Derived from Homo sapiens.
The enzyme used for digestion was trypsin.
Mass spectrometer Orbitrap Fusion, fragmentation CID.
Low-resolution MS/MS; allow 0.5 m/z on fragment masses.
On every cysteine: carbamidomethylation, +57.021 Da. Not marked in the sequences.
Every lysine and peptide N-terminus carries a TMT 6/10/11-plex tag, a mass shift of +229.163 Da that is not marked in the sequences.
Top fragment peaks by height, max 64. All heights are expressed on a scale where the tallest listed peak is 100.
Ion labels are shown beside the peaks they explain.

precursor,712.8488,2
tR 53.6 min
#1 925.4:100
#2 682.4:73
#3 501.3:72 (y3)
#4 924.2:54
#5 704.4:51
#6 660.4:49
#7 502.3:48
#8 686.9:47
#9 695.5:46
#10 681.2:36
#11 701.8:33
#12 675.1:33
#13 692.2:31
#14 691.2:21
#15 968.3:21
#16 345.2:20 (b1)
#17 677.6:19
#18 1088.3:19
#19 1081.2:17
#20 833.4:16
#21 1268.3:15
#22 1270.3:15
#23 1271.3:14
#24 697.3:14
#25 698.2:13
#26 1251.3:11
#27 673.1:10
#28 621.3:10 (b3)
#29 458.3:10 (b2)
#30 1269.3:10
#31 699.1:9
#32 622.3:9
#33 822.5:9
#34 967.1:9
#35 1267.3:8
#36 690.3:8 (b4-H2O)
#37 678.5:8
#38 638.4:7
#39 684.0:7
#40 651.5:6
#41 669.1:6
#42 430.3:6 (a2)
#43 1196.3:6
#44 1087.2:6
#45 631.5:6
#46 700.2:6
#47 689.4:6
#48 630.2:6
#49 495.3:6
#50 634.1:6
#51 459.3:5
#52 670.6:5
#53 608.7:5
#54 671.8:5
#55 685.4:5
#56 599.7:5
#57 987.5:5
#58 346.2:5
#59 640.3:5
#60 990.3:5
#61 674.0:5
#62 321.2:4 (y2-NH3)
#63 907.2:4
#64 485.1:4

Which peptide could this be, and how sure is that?
DIYSTDYYR - 0.90

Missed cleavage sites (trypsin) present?
Missed cleavages: none.

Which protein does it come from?
High affinity nerve growth factor receptor (NTRK1, P04629), residues 674 to 682.